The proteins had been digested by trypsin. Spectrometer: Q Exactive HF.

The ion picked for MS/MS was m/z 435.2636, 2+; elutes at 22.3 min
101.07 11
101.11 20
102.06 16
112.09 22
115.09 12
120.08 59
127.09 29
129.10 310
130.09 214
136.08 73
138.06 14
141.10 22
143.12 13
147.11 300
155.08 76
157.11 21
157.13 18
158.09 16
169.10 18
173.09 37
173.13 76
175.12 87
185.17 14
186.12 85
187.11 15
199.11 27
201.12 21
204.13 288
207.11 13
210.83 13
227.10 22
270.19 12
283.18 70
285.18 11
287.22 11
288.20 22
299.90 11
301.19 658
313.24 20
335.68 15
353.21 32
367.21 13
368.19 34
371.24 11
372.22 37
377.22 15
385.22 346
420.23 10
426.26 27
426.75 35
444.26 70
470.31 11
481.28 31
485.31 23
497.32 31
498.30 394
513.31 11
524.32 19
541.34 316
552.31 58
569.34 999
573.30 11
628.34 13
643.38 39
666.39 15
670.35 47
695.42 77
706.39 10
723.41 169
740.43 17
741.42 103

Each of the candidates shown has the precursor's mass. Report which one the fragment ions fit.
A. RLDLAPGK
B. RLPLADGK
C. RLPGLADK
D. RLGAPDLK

Answer: A

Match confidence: secure, 99%
Peak assignments:
y1+: 147.11
y2+: 204.13
y3+: 301.19
y4+: 372.22
y5+: 485.31
b2+: 270.19
b3+: 385.22
b4+: 498.30
b5+: 569.34
b5++: 285.18
b6+: 666.39
b7+: 723.41
y1-H2O+: 129.10
y1-NH3+: 130.09
y2-H2O+: 186.12
y2-NH3+: 187.11
y3-H2O+: 283.18
b3-H2O+: 367.21
b3-NH3+: 368.19
b4-NH3+: 481.28
b5-NH3+: 552.31
b7-NH3+: 706.39
b7-H2O++: 353.21
a4+: 470.31
a5+: 541.34
a7+: 695.42
precursor-H2O++: 426.26
precursor-NH3++: 426.75
int PG-CO: 127.09
int AP-CO: 141.10
int PG: 155.08
int AP: 169.10
Imm-K: 101.11
Imm-R-NH3: 112.09